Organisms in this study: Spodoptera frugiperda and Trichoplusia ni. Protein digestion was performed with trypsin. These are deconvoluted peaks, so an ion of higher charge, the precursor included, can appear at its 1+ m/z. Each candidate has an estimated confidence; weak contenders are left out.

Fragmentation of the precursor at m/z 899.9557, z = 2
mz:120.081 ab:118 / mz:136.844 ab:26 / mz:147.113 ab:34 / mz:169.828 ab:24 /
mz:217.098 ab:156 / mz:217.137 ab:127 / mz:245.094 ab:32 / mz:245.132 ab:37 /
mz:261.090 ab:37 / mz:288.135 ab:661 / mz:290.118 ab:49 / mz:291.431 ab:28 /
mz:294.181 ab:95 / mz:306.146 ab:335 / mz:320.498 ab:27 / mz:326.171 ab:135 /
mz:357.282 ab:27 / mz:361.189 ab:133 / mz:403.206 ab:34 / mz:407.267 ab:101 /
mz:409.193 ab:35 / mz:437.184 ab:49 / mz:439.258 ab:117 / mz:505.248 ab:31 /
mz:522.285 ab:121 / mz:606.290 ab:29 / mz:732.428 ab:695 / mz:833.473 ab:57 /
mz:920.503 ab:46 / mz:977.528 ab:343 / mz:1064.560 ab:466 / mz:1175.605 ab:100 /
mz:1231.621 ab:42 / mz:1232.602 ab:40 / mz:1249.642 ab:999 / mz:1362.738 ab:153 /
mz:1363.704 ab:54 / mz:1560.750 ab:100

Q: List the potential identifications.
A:
- FSAMLGQSGSTPLDLFK (99%)

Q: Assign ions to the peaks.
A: y12+ = 1249.642, y6+ = 732.428, b3-H2O+ = 288.135, y10+ = 1064.560, y9+ = 977.528, b3+ = 306.146, b2-H2O+ = 217.098, y13+ = 1362.738, int(PLD) = 326.171, int(ML-CO) = 217.137, y4+ = 522.285, Imm-F = 120.081, int(PLDL) = 439.258, y3+ = 407.267, y11-NH3+ = 1175.605, y2+ = 294.181, y7+ = 833.473, b4+ = 437.184, int(SAM) = 290.118, y8+ = 920.503, y12-H2O+ = 1231.621, y12-NH3+ = 1232.602, int(ML) = 245.132, y1+ = 147.113

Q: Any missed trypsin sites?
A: No.

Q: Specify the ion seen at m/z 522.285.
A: For m/z 522.285, the assignment is y4+: the last 4 residues (DLFK), charge 1+.

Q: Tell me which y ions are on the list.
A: y1, y2, y3, y4, y6, y7, y8, y9, y10, y12 and y13.